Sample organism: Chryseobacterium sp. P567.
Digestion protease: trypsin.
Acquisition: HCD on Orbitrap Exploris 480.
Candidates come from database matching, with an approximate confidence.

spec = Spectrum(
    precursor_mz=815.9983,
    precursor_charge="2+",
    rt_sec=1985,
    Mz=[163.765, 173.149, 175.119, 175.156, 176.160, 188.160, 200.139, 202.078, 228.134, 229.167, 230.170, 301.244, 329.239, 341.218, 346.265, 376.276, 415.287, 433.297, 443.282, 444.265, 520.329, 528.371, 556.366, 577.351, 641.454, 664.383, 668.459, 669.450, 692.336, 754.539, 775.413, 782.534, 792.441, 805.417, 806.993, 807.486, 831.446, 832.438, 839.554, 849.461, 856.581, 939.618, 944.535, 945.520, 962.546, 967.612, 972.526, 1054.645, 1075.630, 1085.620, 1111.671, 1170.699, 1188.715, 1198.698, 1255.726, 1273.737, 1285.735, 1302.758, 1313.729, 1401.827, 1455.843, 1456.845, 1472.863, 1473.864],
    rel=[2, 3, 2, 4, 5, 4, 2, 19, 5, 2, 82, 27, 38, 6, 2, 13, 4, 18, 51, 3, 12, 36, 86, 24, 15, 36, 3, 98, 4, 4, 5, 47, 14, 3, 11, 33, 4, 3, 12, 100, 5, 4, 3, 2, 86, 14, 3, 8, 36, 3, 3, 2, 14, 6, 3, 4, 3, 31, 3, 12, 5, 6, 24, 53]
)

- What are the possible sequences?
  {"(tmt)-VNLIIGQSGSGK(tmt)": 0.99}

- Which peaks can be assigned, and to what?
  y7: 849.461
b4: 669.450
b3: 556.366
y8: 962.546
intact tag: 230.170
b2: 443.282
b5: 782.534
b1: 329.239
a3: 528.371
y9: 1075.630
y5: 664.383
precursor-NH3++: 807.486
y11: 1302.758
a1: 301.244
y4: 577.351
y2: 433.297
a4: 641.454
y10: 1188.715
b7: 967.612
y6: 792.441
y1: 376.276
b6: 839.554
y3: 520.329
precursor-H2O++: 806.993
b8: 1054.645
b10: 1198.698
int. NLI: 341.218
int. NL: 228.134
y6-NH3: 775.413
a7: 939.618
a2: 415.287
a5: 754.539
y7-H2O: 831.446
y8-H2O: 944.535
y11-NH3: 1285.735
b9: 1111.671
b11: 1255.726
y7-NH3: 832.438
y8-NH3: 945.520
y10-H2O: 1170.699
int. NL-CO: 200.139